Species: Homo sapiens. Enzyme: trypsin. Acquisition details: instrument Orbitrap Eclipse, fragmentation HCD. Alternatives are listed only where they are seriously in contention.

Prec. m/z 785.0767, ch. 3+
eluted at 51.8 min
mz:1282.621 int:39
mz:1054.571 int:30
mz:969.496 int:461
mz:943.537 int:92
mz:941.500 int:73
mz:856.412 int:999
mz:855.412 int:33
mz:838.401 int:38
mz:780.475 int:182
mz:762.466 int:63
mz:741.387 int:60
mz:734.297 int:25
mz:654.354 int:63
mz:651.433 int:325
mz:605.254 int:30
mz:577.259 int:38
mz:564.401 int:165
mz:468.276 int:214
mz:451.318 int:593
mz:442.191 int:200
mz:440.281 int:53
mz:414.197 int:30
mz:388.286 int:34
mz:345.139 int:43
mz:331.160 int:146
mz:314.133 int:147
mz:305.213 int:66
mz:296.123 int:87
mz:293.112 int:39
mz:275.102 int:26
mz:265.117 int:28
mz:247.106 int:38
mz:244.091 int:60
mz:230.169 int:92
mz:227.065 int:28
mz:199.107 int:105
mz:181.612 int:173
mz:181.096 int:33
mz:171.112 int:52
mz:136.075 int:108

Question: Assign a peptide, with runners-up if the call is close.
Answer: [+304.2071]-YWSDIPTDQYESLK[+304.2071], probability 99%

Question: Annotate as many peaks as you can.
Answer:
451.32  y1
564.40  y2
651.43  y3
780.48  y4
943.54  y5
468.28  b1
654.35  b2
741.39  b3
856.41  b4
969.50  b5
1282.62  b8
762.47  y4-H2O
1054.57  y6-NH3
838.40  b4-H2O
440.28  a1
941.50  a5
171.11  int. PT-CO
181.10  int. PT-H2O
199.11  int. PT
244.09  int. DQ
265.12  int. YE-CO
275.10  int. YE-H2O
293.11  int. YE
296.12  int. PTD-H2O
314.13  int. PTD
345.14  int. TDQ
442.19  int. PTDQ
605.25  int. PTDQY
734.30  int. PTDQYE
136.08  Imm-Y
305.21  whole tag

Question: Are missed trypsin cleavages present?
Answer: None present.

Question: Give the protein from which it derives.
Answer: Importin-13 (IPO13, O94829), residues 89 to 102.

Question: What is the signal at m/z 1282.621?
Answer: The peak at m/z 1282.621 comes from b8, that is, the first 8 residues (YWSDIPTD), charge 1+.